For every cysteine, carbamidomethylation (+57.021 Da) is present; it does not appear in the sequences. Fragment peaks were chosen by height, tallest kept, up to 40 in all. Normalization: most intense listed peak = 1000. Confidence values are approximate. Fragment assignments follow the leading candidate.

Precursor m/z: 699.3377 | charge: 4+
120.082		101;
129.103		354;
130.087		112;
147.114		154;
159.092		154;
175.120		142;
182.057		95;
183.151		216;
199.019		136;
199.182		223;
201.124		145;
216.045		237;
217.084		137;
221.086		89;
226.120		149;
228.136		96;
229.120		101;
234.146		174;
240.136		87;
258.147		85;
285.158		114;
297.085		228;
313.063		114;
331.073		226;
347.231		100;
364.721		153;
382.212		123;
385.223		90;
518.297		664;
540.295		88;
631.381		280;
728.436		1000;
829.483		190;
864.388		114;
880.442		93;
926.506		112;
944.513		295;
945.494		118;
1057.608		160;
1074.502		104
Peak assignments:
147.114 → y1 +K
234.146 → y2 +S
347.231 → y3 +L
518.297 → y5 +GN
631.381 → y6 +L
728.436 → y7 +P
364.721 → y7(2+)
829.483 → y8 +T
944.513 → y9 +D
129.103 → y1-18
130.087 → y1-17
926.506 → y9-18
201.124 → internal LS
217.084 → internal DT
228.136 → internal NL
229.120 → internal LD
240.136 → internal EK-18
258.147 → internal EK
285.158 → internal LGN
382.212 → internal PLGN
385.223 → internal RLD
120.082 → imm(F)
Matches:
  STLFRLDQEEKNCDIDTPLGNLSK as its M+1 isotope (tentative, 40%)
  STLFRLDQEEKN[+0.9840]CDIDTPLGNLSK (speculative, 30%)
  STLFRLDQ[+0.9840]EEKNCDIDTPLGNLSK (speculative, 15%)
Species: Homo sapiens
Precursor neutral mass: 2793.322 Da (M+1 peak)

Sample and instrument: Organism(s): Homo sapiens. The fragments were produced by HCD.